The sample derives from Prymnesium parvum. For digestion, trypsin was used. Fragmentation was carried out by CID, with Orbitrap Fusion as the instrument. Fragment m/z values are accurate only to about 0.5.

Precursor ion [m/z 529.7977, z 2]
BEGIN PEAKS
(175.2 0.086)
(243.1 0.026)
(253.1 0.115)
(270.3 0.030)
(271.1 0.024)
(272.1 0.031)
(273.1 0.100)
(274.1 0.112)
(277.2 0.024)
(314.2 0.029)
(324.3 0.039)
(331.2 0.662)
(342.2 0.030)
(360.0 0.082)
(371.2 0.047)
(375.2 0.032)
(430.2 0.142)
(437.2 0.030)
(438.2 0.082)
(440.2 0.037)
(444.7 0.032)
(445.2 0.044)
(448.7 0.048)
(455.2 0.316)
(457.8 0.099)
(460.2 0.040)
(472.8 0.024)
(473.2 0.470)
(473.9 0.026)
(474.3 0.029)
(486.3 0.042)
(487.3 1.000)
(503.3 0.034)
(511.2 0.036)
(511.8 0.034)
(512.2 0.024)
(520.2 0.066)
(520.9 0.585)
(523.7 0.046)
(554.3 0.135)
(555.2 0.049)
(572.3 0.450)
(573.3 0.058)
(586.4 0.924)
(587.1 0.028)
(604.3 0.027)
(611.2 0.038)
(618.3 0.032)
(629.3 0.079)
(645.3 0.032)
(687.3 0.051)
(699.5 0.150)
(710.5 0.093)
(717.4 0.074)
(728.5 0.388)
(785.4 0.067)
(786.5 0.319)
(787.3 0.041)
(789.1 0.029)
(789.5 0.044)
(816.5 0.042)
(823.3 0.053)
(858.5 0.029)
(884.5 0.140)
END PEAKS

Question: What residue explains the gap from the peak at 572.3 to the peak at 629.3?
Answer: Observed 57.0, residue mass 57.0, matched to glycine (G).

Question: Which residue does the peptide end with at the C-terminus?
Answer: Arginine, written R.

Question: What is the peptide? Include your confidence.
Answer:
  SGQSLVGVGVR (prob. 99%)

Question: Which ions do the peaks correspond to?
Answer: y1 175.2, y2 274.1, y3 331.2, y4 430.2, y5 487.3, y6 586.4, y7 699.5, y8 786.5, y9++ 457.8, y10++ 486.3, b3 273.1, b4 360.0, b5 473.2, b6 572.3, b7 629.3, b8 728.5, b9 785.4, b10 884.5, y3-NH3 314.2, b4-H2O 342.2, b5-H2O 455.2, b6-H2O 554.3, b7-H2O 611.2, b8-H2O 710.5, a5 445.2, prec-H2O++ 520.9, b6 13C 573.3, y8 13C 787.3